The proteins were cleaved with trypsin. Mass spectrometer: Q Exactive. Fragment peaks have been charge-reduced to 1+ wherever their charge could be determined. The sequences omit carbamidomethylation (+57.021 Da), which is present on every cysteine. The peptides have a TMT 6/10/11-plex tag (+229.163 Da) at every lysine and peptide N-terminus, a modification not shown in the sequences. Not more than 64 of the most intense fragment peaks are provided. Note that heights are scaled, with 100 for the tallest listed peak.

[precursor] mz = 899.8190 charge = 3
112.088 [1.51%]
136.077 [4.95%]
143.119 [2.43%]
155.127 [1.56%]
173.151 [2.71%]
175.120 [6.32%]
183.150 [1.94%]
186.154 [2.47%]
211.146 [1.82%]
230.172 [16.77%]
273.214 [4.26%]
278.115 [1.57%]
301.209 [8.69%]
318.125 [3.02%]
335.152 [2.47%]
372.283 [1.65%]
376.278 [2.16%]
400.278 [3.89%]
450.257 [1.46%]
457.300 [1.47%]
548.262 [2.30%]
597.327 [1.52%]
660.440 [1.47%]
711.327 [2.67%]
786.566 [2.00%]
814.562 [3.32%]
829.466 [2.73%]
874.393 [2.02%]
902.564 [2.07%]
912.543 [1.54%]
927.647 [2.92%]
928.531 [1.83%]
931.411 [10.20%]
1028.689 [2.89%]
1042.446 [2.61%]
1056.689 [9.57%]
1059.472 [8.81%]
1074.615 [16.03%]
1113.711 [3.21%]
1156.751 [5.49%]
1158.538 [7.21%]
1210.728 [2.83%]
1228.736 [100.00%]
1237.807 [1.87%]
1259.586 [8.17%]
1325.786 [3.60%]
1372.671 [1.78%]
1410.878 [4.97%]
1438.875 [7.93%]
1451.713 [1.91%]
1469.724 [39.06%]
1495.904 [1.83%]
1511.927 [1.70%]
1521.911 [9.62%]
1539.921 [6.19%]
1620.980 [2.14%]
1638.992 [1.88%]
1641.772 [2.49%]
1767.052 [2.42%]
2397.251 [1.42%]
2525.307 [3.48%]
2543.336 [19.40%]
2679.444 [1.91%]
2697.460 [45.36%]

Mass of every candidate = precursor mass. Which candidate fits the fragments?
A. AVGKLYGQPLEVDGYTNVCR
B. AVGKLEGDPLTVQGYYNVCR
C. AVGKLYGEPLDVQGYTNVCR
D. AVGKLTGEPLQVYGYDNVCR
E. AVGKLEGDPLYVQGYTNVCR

B; AVGKLEGDPLTVQGYYNVCR.

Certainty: firm
Peaks accounted for: 112.088 -> imm. R-NH3, 136.077 -> imm. Y, 175.120 -> y(1), 183.150 -> internal PL-CO, 211.146 -> internal PL, 230.172 -> cleaved tag, 273.214 -> a(1), 278.115 -> internal YN, 301.209 -> b(1), 318.125 -> y(2)-NH3, 335.152 -> y(2), 372.283 -> a(2), 400.278 -> b(2), 457.300 -> b(3), 548.262 -> y(4), 711.327 -> y(5), 786.566 -> a(4), 814.562 -> b(4), 874.393 -> y(6), 912.543 -> b(14)++, 927.647 -> b(5), 931.411 -> y(7), 1028.689 -> a(6), 1042.446 -> y(8)-NH3, 1056.689 -> b(6), 1059.472 -> y(8), 1113.711 -> b(7), 1158.538 -> y(9), 1210.728 -> b(8)-H2O, 1228.736 -> b(8), 1259.586 -> y(10), 1325.786 -> b(9), 1372.671 -> y(11), 1410.878 -> a(10), 1438.875 -> b(10), 1451.713 -> y(12)-H2O, 1469.724 -> y(12), 1511.927 -> a(11), 1521.911 -> b(11)-H2O, 1539.921 -> b(11), 1620.980 -> b(12)-H2O, 1638.992 -> b(12), 1641.772 -> y(14), 1767.052 -> b(13), 2397.251 -> y(19), 2697.460 -> prec